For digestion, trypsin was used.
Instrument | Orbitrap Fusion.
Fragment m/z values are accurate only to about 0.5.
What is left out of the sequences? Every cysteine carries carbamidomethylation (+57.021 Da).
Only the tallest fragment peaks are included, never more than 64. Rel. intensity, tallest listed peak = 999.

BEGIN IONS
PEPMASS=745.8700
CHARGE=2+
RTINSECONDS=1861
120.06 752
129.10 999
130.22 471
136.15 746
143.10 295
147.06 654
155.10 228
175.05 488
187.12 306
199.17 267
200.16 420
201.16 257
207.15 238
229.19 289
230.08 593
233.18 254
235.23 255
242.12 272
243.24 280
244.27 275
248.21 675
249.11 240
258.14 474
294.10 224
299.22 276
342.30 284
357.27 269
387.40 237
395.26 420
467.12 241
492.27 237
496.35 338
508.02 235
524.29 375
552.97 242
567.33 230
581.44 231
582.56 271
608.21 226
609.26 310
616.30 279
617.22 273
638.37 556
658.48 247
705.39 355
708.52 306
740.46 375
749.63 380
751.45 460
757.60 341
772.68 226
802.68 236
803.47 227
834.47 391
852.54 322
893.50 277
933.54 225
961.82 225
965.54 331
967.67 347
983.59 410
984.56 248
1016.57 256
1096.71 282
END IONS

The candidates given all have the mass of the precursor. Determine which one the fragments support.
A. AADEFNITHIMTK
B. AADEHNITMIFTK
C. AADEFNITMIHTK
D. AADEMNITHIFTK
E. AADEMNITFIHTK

AADEHNITMIFTK, listed as B. In terms of matched b and y ions, the counts are 8 for A, 18 for B, 7 for C, 12 for D and 7 for E.

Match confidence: near certain
Fragment annotation:
147.06	y_1
248.21	y_2
395.26	y_3
740.46	y_6
967.67	y_8
552.97	y_9(2+)
143.10	b_2
258.14	b_3
524.29	b_5
638.37	b_6
751.45	b_7
852.54	b_8
983.59	b_9
492.27	b_9(2+)
1096.71	b_10
129.10	y_1-18
834.47	b_8-18
230.08	a_3
120.06	imm. F
984.56	b_9 M+1